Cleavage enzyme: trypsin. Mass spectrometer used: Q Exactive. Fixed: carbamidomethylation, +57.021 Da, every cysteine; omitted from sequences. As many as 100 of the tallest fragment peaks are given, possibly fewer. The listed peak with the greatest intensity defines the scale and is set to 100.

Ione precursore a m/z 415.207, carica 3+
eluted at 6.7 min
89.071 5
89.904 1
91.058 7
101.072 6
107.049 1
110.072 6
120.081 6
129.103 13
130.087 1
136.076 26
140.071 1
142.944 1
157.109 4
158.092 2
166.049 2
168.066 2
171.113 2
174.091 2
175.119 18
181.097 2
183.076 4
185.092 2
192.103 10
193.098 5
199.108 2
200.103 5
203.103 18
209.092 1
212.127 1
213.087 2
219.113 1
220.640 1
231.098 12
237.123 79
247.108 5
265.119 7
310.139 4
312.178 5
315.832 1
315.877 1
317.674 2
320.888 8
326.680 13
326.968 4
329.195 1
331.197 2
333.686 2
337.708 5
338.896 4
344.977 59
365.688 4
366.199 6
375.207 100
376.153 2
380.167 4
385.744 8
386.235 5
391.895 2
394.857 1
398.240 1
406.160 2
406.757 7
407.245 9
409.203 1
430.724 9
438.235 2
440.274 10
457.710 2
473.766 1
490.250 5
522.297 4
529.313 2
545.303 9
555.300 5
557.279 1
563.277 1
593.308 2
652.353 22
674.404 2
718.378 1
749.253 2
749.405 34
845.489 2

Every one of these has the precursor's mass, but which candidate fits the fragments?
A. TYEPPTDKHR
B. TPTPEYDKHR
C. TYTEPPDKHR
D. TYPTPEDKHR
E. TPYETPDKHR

The peptide is TYTEPPDKHR (C). Counting the matched b and y ions gives 7 for A, 6 for B, 11 for C, 7 for D and 8 for E.

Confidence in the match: 0.99
Fragment annotation: 110.072 -> imm. H, 136.076 -> imm. Y, 157.109 -> y1-H2O, 158.092 -> y1-NH3, 175.119 -> y1, 185.092 -> internal PD-CO, 203.103 -> internal TE-CO, 212.127 -> y3-NH3 2+, 213.087 -> internal PD, 220.640 -> y3 2+, 231.098 -> internal TE, 237.123 -> a2, 247.108 -> b2-H2O, 265.119 -> b2, 310.139 -> internal PPD, 312.178 -> y2, 317.674 -> y5-H2O 2+, 326.680 -> y5 2+, 366.199 -> y6-H2O 2+, 375.207 -> y6 2+, 409.203 -> precursor-H2O 3+, 430.724 -> y7-H2O 2+, 438.235 -> internal PPDK, 440.274 -> y3, 490.250 -> y8 2+, 555.300 -> y4, 652.353 -> y5, 749.405 -> y6